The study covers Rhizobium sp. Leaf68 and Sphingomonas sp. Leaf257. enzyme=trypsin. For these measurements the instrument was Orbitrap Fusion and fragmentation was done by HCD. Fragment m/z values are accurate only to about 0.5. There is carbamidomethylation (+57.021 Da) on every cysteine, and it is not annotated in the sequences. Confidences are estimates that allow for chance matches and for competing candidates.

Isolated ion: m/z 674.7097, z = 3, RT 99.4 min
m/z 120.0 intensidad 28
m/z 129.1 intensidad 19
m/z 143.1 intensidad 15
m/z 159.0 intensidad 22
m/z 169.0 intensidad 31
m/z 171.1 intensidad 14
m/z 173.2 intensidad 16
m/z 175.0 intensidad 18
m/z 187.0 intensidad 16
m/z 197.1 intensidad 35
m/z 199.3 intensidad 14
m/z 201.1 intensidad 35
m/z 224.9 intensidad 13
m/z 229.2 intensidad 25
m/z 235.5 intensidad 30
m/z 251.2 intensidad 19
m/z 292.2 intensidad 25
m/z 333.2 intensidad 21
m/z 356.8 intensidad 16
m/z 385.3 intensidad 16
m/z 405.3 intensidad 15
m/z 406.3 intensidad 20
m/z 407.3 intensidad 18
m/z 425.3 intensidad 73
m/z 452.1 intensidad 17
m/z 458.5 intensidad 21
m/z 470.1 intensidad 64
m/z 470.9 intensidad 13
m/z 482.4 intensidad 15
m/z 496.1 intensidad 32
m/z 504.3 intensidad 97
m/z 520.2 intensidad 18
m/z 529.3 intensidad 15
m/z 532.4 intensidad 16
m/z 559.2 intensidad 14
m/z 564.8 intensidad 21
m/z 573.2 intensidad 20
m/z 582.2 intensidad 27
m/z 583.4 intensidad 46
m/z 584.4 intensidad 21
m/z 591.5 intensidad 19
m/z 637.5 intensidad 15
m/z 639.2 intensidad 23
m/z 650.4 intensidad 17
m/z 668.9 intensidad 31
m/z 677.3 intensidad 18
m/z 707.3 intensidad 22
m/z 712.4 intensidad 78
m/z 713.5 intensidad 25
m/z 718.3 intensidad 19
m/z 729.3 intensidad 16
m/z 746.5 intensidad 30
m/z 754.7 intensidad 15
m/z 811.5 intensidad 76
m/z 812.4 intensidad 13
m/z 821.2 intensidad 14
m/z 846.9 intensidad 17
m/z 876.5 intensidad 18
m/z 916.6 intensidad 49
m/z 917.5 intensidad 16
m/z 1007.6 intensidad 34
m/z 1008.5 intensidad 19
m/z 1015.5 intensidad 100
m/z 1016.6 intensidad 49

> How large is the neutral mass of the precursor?
Neutral mass = 3 × (m/z − 1.00728) = 2021.107 Da.

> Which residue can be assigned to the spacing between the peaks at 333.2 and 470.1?
Delta = 136.9; match: histidine (H) (residue mass 137.1).

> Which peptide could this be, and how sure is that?
(pyro)-QIEAALHLGVPVVELHTGR
Reliability: very strong

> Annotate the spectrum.
y1 at 175.0, a2 at 197.1, y5(2+) at 292.2, y3 at 333.2, y6(2+) at 356.8, y7(2+) at 406.3, b4 at 425.3, y4 at 470.1, y9(2+) at 504.3, y5 at 583.4, y5+i at 584.4, y12(2+) at 639.2, p-H2O(3+) at 668.9, y13(2+) at 707.3, y6 at 712.4, y6+i at 713.5, b7 at 746.5, y7 at 811.5, y7+i at 812.4, b9 at 916.6, b9+i at 917.5, y9 at 1007.6, y9+i at 1008.5, b10 at 1015.5, b10+i at 1016.6

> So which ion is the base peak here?
The ion observed at m/z 1015.5 is b10. It represents the first 10 residues (QIEAALHLGV), charge 1+.

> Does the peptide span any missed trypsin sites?
No.

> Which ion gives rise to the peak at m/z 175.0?
m/z 175.0 is due to y1, that is, the last residue (R), charge 1+.

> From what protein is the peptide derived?
Pyridoxine 5'-phosphate synthase (pdxJ, A0A7Y7QYE7, Sphingomonas sanguinis), residues 141 to 159.